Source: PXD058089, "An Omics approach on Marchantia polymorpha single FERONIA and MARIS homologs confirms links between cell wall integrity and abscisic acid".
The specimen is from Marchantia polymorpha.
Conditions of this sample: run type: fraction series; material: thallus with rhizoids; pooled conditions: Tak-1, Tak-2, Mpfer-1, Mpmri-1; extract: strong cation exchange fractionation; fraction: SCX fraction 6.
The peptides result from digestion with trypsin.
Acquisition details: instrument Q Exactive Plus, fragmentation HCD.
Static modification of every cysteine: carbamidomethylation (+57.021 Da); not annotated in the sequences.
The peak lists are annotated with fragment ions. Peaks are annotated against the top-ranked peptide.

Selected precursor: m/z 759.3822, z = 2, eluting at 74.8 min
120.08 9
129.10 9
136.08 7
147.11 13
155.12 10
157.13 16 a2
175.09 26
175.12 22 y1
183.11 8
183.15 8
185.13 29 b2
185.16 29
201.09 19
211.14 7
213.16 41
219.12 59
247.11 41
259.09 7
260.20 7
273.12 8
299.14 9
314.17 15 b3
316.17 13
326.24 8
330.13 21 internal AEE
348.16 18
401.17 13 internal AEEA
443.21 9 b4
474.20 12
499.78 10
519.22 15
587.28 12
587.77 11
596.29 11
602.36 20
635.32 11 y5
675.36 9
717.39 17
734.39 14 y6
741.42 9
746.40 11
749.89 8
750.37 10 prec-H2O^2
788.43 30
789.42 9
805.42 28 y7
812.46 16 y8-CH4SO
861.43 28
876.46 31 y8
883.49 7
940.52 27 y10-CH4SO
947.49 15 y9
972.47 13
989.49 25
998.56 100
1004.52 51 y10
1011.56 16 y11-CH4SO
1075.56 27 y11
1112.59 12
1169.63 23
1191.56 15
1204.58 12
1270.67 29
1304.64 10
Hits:
1. IAEEAGAAAVM[Oxidation]ALER [99%]
PTMs: oxidation on M11
Chemical formula: C63H108N18O23S
Theoretical neutral mass: 1516.7555 Da
Mass error: -3.8 ppm
Explained intensity: 31%
Bond coverage: 10 of 14
Source protein: pyridoxal 5'-phosphate synthase (glutamine hydrolyzing) (AXG93_2590s1040, A0A176VQC0)
Protein positions: 49-63
Protein's organism: Marchantia polymorpha
Order taken from the database: I1-A2, M11-E14
Apparently also in the isolation window: M[Oxidation]VTGNPIADSVLQR, charge 2, m/z 758.90; its peaks: 247.11 is b2 | 348.16 is b3 | 519.22 is b5 | 602.36 is y5 | 717.39 is y6 | 788.43 is y7 | 998.56 is y9 | 1169.63 is y11 | 1270.67 is y12